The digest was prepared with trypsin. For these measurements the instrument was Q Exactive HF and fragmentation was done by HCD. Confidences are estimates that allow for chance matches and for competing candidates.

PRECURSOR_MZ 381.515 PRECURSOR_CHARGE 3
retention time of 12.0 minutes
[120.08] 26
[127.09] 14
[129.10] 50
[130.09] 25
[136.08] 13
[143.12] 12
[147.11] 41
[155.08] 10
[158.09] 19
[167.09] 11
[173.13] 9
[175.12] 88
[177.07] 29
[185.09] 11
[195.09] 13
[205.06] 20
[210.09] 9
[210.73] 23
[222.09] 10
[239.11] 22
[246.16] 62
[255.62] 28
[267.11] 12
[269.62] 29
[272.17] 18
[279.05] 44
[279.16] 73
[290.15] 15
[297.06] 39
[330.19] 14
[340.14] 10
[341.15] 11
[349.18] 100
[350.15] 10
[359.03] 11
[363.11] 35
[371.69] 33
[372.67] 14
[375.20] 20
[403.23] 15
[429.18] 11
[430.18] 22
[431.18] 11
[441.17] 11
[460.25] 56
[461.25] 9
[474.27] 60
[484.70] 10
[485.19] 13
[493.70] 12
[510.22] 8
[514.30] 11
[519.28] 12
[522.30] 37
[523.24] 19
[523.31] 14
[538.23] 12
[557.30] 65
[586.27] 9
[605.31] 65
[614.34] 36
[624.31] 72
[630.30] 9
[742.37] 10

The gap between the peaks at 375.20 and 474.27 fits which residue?
The two peaks differ by 99.07; this matches valine (V), residue mass 99.07.

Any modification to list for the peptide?
Negative.

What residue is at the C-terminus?
R, arginine.

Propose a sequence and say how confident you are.
PDSTHMVEAR
Certainty: secure, 99%

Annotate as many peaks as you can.
175.12 = y_1; 246.16 = y_2; 375.20 = y_3; 474.27 = y_4; 605.31 = y_5; 742.37 = y_6; 371.69 = y_6²⁺; 523.24 = y_9²⁺; 538.23 = b_5; 269.62 = b_5²⁺; 158.09 = y_1-NH3; 185.09 = a_2; 441.17 = internal DSTH

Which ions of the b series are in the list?
b5.